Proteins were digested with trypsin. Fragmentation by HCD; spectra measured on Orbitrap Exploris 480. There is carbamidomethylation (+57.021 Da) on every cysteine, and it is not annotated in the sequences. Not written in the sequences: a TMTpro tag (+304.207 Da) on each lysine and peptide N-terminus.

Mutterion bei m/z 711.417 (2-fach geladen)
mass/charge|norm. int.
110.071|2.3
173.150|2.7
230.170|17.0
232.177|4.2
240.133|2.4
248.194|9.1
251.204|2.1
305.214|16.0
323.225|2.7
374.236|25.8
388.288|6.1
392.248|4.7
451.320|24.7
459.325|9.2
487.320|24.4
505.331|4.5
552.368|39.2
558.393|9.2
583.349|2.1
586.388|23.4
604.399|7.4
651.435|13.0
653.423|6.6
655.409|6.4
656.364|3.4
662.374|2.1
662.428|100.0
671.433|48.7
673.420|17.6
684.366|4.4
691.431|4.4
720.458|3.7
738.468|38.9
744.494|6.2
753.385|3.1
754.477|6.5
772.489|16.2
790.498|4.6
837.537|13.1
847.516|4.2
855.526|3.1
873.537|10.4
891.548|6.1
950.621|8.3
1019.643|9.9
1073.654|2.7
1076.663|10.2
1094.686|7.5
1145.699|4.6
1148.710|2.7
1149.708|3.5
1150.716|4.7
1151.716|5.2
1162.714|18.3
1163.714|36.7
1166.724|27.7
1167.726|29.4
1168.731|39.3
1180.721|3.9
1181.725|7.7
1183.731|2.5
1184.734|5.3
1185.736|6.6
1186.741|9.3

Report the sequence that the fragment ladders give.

Charge 2+ and m/z 711.417 put the neutral mass of the precursor at 1420.819 Da.

y-ion series, C-terminus onward, starting at 19.018 (water plus a proton):
y1 451.320: +432.302 = K(+304.21)
y2 552.368: +101.048 = T
y3 651.435: +99.067 = V
y4 738.468: +87.033 = S
y5 837.537: +99.069 = V
y6 950.621: +113.084 = L/I
The gap from the last y ion to the whole peptide (MH+) is 471.21, which corresponds to S(+79.97) with the terminal +304.21

Matched peptide: S(+79.97)LVSVTK. Calculated mass: 1420.819 Da. Caveat: nothing in these steps tells L from I.

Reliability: 99%
Fragment ions: intact tag at 305.214, y1+ at 451.320, b2-H3PO4+ at 487.320, y2+ at 552.368, b3-H3PO4+ at 586.388, y3+ at 651.435, a3+ at 656.364, precursor-H3PO4++ at 662.428, b4-H3PO4+ at 673.420, b3+ at 684.366, y4-H2O+ at 720.458, y4+ at 738.468, b4-H2O+ at 753.385, b5-H3PO4+ at 772.489, y5+ at 837.537, b6-H3PO4+ at 873.537, y6+ at 950.621